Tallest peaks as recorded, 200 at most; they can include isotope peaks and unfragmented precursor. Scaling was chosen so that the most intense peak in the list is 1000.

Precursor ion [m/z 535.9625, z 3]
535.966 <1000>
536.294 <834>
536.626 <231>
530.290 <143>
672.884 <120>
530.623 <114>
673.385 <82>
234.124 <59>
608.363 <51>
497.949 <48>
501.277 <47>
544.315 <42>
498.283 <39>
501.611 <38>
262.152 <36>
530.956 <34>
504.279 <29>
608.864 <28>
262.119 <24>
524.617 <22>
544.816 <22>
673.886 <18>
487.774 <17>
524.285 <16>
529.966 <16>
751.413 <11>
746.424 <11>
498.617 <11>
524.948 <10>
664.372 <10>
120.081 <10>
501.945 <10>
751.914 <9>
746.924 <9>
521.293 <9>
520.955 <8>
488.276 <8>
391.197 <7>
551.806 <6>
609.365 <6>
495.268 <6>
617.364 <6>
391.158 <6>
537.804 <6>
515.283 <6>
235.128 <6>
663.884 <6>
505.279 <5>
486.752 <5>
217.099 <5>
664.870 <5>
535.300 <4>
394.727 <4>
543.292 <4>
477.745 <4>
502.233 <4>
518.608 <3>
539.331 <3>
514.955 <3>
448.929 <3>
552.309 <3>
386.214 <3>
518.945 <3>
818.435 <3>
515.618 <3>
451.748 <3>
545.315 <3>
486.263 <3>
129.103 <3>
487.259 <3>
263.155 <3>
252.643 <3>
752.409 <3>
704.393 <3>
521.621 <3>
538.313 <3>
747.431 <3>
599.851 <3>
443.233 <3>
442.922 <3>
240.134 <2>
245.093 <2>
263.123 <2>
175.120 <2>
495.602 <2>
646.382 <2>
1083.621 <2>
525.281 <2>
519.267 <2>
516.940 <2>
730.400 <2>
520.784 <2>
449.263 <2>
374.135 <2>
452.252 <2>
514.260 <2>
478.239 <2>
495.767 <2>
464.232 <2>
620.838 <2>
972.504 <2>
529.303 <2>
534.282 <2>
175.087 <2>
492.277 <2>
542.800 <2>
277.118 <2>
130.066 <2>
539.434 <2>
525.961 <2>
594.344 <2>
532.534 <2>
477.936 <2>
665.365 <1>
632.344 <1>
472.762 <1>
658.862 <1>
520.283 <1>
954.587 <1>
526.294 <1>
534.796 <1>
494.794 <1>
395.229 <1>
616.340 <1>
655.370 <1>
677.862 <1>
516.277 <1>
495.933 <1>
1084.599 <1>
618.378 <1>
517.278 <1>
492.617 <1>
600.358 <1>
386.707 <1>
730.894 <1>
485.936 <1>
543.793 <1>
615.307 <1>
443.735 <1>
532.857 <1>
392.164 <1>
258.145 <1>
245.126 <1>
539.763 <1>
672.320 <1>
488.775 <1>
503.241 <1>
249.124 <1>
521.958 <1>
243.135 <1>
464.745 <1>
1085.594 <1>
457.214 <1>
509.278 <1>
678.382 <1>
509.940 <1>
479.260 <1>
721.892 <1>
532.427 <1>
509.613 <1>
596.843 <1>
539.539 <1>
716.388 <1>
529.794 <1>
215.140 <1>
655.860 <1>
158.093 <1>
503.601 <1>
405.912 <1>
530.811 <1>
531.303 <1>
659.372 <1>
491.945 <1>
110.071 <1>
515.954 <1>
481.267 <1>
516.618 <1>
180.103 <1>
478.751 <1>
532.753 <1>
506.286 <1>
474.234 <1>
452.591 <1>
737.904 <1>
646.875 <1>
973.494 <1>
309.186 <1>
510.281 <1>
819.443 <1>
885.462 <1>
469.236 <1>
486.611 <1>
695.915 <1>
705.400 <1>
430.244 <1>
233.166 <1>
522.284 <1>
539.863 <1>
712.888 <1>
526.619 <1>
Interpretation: NFEKIRNSLLESR, secure, 99%
Chemical formula: C69H116N22O22; Theoretical neutral mass: 1604.8635 Da; Matched intensity: 60%; Bonds covered: 12 of 12; Neutral mass: 1604.866 Da; Order not fixed by the main ion series: none
Peaks accounted for:
120.08	immonium F
158.09	y1-NH3
175.12	y1
215.14	internal LE-CO
234.12	a2
235.13	a2 13C
240.13	internal EK-H2O
243.14	internal LE
245.09	b2-NH3
245.13	y2-NH3
249.12	internal FE-CO
252.64	y4++
258.15	internal EK
262.12	b2
262.15	y2
263.12	b2 13C
263.16	y2 13C
277.12	internal FE
309.19	y5++
374.14	b3-NH3
386.21	b6-NH3++
391.16	b3
391.20	y3
392.16	b3 13C
394.73	b6++
395.23	b6++ 13C
405.91	y10+++
443.23	b7-NH3++
443.74	b7-NH3++ 13C
448.93	y11+++
449.26	y11+++ 13C
451.75	b7++
452.25	b7++ 13C
479.26	y8-NH3++
486.26	y4-H2O
486.75	b8-NH3++
487.77	y8++
488.28	y8++ 13C
488.78	y8++ 13C2
495.27	b8++
495.77	b8++ 13C
497.95	y12+++
498.28	y12+++ 13C
498.62	y12+++ 13C2
502.23	b4-NH3
503.24	b4-NH3 13C
504.28	y4
505.28	y4 13C
506.29	y4 13C2
529.97	p-H2O+++
530.29	p-NH3+++
530.62	p-NH3+++ 13C
530.96	p-NH3+++ 13C2
535.97	p+++
542.80	b9-H2O++
543.29	b9-NH3++
543.79	b9-NH3++ 13C
544.32	y9++
544.82	y9++ 13C
545.32	y9++ 13C2
551.81	b9++
552.31	b9++ 13C
599.85	y10-NH3++
600.36	y10-NH3++ 13C
608.36	y10++
608.86	y10++ 13C
609.37	y10++ 13C2
615.31	b5-NH3
617.36	y5
632.34	b5
663.88	y11-H2O++
664.37	y11-NH3++
664.87	y11-NH3++ 13C
672.88	y11++
673.39	y11++ 13C
673.89	y11++ 13C2
704.39	y6
705.40	y6 13C
716.39	b12++
737.90	y12-NH3++
746.42	y12++
746.92	y12++ 13C
747.43	y12++ 13C2
818.44	y7
819.44	y7 13C
885.46	b7-NH3
972.50	b8-NH3
1084.60	b9-H2O
1085.59	b9-H2O 13C

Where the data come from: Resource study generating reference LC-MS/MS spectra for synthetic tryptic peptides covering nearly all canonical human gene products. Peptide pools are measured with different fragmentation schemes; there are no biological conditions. Sample conditions: run type: standard. Fragmentation method: HCD. Material: synthetic peptides.